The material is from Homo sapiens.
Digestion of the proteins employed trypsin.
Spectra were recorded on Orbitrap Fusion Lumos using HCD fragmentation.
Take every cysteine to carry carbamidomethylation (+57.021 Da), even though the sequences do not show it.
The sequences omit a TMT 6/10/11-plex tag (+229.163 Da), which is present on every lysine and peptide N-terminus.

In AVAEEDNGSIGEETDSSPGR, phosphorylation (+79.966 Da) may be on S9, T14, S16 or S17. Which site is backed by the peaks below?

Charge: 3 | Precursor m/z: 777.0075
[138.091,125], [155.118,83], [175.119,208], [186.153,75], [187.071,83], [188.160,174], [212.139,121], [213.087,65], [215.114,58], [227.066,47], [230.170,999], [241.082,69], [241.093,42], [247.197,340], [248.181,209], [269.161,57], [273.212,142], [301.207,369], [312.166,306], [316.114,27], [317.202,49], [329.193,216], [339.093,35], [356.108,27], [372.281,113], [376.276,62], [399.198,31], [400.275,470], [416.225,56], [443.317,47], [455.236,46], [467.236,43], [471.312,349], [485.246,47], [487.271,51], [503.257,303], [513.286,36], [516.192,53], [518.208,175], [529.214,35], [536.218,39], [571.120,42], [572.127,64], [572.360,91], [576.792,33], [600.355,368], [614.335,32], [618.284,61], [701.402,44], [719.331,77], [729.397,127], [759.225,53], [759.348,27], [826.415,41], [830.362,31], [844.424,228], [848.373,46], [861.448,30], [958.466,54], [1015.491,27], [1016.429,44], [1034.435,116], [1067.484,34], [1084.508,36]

The site is S9: AVAEEDNGS[Phospho]IGEETDSSPGR. The evidence from y7 at 719.331, y8 at 848.373 and y10 at 1034.435 fits S9 and not T14. The ion evidence from y5 at 503.257, y7 at 719.331 and y10 at 1034.435 matches a modified S9 and not a modification on S16. Judged by y5 at 503.257, y7 at 719.331 and y10 at 1034.435, the fit is to S9 and not to S17.

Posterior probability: 0.99
Peak assignments:
175.119: y1
187.071: internal GE
215.114: y2-NH3
230.170: whole tag
273.212: a1
301.207: b1
312.166: y3-NH3
316.114: internal GEE
329.193: y3
372.281: a2
399.198: y4-NH3
400.275: b2
416.225: y4
443.317: a3
471.312: b3
485.246: y5-H2O
503.257: y5
572.360: a4
600.355: b4
618.284: y6
701.402: a5
719.331: y7
729.397: b5
826.415: b6-H2O
830.362: y8-H2O
844.424: b6
848.373: y8
958.466: b7
1015.491: b8
1016.429: y10-H2O
1034.435: y10
1084.508: b9-H3PO4